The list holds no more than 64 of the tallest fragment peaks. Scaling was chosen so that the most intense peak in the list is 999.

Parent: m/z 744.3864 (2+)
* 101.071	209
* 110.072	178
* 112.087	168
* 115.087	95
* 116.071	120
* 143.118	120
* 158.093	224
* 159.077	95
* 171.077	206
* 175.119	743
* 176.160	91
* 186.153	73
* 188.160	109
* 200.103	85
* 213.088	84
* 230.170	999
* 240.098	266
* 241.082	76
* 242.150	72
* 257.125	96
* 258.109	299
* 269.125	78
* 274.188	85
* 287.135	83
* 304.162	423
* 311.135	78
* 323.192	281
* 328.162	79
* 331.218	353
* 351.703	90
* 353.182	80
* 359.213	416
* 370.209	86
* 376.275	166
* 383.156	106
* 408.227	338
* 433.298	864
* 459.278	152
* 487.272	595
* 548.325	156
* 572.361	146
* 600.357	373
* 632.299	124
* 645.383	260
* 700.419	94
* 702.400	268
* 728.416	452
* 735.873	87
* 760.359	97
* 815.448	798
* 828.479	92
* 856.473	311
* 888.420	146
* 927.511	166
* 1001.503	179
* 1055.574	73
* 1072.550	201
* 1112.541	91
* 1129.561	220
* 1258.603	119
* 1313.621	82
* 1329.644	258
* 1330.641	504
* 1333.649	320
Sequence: (tmt)-EQLQQAQEER
Posterior probability: 0.99
PTMs: a TMT 6/10/11-plex tag on the N-terminus
Calculated mass: 1486.7579 Da
Matched intensity: 50%
Order not shown by the fragments: none
Assignments: tag ion (230.170), y1 (175.119), b2 (487.272), b4 (728.416), y2 (304.162), b1 (359.213), b3 (600.357), a1 (331.218), b5 (856.473), y1-NH3 (158.093), y9 (1129.561), imm Q (101.071), y8 (1001.503), imm R-NH3 (112.087), b6 (927.511), a2 (459.278), a3 (572.361), y7 (888.420), y5 (632.299), y6 (760.359), a4 (700.419), a5 (828.479), y9-NH3 (1112.541), p-NH3^2+ (735.873), internal QLQ (370.209), y2-NH3 (287.135), internal QQA (328.162), b7 (1055.574)

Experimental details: Biological source: Mus musculus. Gastrocnemius or tibialis anterior lysed in SDC, trypsin digested, TMT 10-plex labeled, high-pH fractionated into 12 fractions; nanoLC (EASY-nLC 1000, C18, 90 min gradient) on Q Exactive HF, HCD. Sample details: material: skeletal muscle. Proteolysis was carried out with trypsin. Acquisition instrument: Q Exactive HF.